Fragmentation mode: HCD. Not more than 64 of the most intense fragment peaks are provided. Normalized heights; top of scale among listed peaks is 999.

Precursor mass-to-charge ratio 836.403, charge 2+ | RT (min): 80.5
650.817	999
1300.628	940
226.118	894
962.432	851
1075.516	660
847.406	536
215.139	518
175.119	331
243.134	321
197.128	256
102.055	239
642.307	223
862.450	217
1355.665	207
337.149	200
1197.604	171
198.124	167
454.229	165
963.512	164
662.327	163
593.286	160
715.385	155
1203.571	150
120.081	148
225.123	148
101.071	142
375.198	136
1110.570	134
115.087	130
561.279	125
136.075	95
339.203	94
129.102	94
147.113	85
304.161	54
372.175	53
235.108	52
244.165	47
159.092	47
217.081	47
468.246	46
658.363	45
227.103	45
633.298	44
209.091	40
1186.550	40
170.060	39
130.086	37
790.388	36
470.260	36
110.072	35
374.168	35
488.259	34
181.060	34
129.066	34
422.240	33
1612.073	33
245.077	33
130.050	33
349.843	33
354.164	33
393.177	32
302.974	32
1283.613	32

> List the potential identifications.
1. ELEPQIDGQTWAER | 99%

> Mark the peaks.
imm(Q)	101.071
a(1)	102.055
imm(W)	159.092
y(1)	175.119
internal PQ-CO	198.124
internal EP-H2O	209.091
a(2)	215.139
b(2)-H2O	225.123
internal PQ	226.118
internal EP	227.103
b(2)	243.134
y(2)	304.161
internal PQI	339.203
b(3)-H2O	354.164
b(3)	372.175
y(3)	375.198
internal PQID	454.229
internal LEPQ	468.246
y(4)	561.279
y(10)-H2O^2	593.286
y(11)-NH3^2	642.307
y(11)^2	650.817
y(5)	662.327
y(6)	790.388
y(7)	847.406
y(8)	962.432
y(9)	1075.516
y(10)-NH3	1186.550
y(10)	1203.571
y(11)	1300.628

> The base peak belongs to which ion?
m/z 650.817 is identified as y(11)^2, representing the last 11 residues (PQIDGQTWAER), charge 2+.

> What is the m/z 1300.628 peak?
The signal at m/z 1300.628 is annotated y(11): the last 11 residues (PQIDGQTWAER), charge 1+.

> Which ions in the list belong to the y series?
y1, y2, y3, y4, y5, y6, y7, y8, y9, y10 and y11.